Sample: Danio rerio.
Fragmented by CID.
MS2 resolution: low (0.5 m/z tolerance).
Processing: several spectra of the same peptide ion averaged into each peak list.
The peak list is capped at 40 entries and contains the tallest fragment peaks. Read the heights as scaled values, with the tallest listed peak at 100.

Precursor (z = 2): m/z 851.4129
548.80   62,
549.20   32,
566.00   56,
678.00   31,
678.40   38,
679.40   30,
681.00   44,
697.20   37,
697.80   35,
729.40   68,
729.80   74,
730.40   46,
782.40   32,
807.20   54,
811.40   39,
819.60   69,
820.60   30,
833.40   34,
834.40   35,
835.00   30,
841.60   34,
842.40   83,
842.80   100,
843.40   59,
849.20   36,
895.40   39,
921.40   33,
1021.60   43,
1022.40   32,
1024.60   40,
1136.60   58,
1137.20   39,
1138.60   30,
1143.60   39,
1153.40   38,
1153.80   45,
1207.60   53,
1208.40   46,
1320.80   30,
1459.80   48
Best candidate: LMHLADTIEEGTM[Oxidation]PK
Est. probability: 0.99
PTMs: oxidation on M13 | Intensity explained: 39% | Bonds covered: 9 of 14 | Stretches of unproven order: L1-M2, G11-K15
Fragment annotation:
548.80   62 <unknown>,
549.20   32 <y5>,
566.00   56 <unknown>,
678.00   31 <unknown>,
678.40   38 <y6>,
679.40   30 <unknown>,
681.00   44 <unknown>,
697.20   37 <unknown>,
697.80   35 <unknown>,
729.40   68 <y13(2+)>,
729.80   74 <unknown>,
730.40   46 <unknown>,
782.40   32 <b7>,
807.20   54 <y7>,
811.40   39 <unknown>,
819.60   69 <unknown>,
820.60   30 <unknown>,
833.40   34 <unknown>,
834.40   35 <unknown>,
835.00   30 <unknown>,
841.60   34 <unknown>,
842.40   83 <unknown>,
842.80   100 <p-H2O(2+)>,
843.40   59 <unknown>,
849.20   36 <unknown>,
895.40   39 <b8>,
921.40   33 <unknown>,
1021.60   43 <y9>,
1022.40   32 <y9 isotope>,
1024.60   40 <b9>,
1136.60   58 <y10>,
1137.20   39 <unknown>,
1138.60   30 <unknown>,
1143.60   39 <unknown>,
1153.40   38 <b10>,
1153.80   45 <unknown>,
1207.60   53 <y11>,
1208.40   46 <y11 isotope>,
1320.80   30 <y12>,
1459.80   48 <unknown>